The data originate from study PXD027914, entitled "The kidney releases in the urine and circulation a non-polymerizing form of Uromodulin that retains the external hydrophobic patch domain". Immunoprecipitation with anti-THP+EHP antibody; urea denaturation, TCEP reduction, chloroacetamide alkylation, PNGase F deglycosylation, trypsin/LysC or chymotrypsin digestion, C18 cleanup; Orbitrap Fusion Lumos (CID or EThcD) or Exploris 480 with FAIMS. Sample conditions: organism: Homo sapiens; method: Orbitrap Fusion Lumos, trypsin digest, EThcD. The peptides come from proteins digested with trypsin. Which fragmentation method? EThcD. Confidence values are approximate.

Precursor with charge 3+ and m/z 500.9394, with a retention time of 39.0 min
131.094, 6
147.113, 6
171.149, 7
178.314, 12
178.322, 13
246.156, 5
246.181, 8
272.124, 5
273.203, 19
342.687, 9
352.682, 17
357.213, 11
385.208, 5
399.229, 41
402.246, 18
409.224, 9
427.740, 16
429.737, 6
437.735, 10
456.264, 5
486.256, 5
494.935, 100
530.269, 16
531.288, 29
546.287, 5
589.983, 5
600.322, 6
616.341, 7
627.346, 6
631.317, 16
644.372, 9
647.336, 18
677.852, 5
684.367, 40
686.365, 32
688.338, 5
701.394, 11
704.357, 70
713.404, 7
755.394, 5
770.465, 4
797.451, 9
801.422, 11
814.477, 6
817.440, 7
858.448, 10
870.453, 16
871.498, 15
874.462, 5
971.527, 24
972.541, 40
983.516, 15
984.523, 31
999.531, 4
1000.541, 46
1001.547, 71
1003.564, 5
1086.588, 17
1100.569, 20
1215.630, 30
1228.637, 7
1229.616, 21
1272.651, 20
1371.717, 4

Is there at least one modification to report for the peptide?
No modifications to list.

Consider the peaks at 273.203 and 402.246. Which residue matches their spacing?
Difference 129.043, in line with glutamate (E) (residue mass 129.043).

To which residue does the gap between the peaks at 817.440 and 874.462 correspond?
For a gap of 57.022, the match is glycine (G), with residue mass 57.021.

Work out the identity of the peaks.
y1 +K 147.113
y2 +V 246.181
y5 +NEG 546.287
y6 +T 647.336
y7 +G 704.357
y7 2+ 352.682
y8 +I 817.440
y8 2+ 409.224
y9 +G 874.462
y9 2+ 437.735
z1 +K 131.094
z5 530.269
z6 +T 631.317
z7 +G 688.338
z8 +I 801.422
z9 +G 858.448
z10 +L 971.527
z11 +E 1100.569
z12 +E 1229.616
b5 627.346
b6 +G 684.367
b6 2+ 342.687
b7 +I 797.451
b7 2+ 399.229
b8 2+ +G 427.740
b13 2+ 677.852
c2 +RV 273.203
c3 +E 402.246
c4 +E 531.288
c5 +L 644.372
c6 +G 701.394
c7 +I 814.477
c8 +G 871.498
c9 +T 972.541
c10 +N 1086.588
c11 +E 1215.630
c12 +G 1272.651
c13 +V 1371.717
c13 2+ 686.365
parent-H2O 3+ 494.935

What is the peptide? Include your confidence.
{"RVEELGIGTNEGVK": "99%"}

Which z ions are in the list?
z1, z5, z6, z7, z8, z9, z10, z11 and z12.